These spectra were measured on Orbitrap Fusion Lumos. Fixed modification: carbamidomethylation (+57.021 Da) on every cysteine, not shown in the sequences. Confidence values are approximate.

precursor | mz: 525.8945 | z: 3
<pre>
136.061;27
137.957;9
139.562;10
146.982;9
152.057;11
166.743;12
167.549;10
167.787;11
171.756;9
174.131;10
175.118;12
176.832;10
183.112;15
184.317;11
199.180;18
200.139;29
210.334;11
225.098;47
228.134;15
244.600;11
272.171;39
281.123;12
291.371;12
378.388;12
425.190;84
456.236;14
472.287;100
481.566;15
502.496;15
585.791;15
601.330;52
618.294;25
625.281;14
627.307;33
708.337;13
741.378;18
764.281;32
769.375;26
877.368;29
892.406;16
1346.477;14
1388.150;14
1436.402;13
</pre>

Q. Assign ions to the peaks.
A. 175.118 is y(1) | 272.171 is y(2) | 472.287 is y(4) | 601.330 is y(5) | 225.098 is b(2) | 228.134 is y(4)-NH3(2+) | 627.307 is y(11)-H3PO4(2+) | 764.281 is b(7)-H3PO4 | 877.368 is b(8)-H3PO4

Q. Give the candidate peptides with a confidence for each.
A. SHPDEES[Phospho]LESLPR (confidence 98%)

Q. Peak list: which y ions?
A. y1, y2, y4 and y5.